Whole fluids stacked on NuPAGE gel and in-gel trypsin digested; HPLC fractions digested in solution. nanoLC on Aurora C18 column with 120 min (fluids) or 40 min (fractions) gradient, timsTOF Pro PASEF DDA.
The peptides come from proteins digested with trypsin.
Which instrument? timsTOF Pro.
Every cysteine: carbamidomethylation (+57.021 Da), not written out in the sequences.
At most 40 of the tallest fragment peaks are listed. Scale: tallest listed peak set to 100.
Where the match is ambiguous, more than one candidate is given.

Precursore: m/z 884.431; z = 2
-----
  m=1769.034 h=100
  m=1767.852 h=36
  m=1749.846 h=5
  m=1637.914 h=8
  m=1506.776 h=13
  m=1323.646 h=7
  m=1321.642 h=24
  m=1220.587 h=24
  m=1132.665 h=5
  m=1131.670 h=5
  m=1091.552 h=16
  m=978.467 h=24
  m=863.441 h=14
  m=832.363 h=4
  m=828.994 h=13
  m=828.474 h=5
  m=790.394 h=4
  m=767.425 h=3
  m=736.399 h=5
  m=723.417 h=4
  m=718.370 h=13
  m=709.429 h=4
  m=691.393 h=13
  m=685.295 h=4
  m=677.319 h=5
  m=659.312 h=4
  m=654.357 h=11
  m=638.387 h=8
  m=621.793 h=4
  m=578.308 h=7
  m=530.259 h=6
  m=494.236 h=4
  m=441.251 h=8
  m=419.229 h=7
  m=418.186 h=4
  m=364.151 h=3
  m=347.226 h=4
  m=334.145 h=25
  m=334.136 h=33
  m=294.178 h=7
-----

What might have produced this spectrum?
FDAITEIDGDLHFFK
Est. probability: 0.99

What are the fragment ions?
294.18 → y2
441.25 → y3
578.31 → y4
691.39 → y5
863.44 → y7
978.47 → y8
1091.55 → y9
1220.59 → y10
1321.64 → y11
334.14 → b3
677.32 → b6
790.39 → b7
530.26 → b5-H2O
1767.85 → precursor

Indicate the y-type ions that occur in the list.
y2, y3, y4, y5, y7, y8, y9, y10 and y11.

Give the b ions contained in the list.
b3, b6 and b7.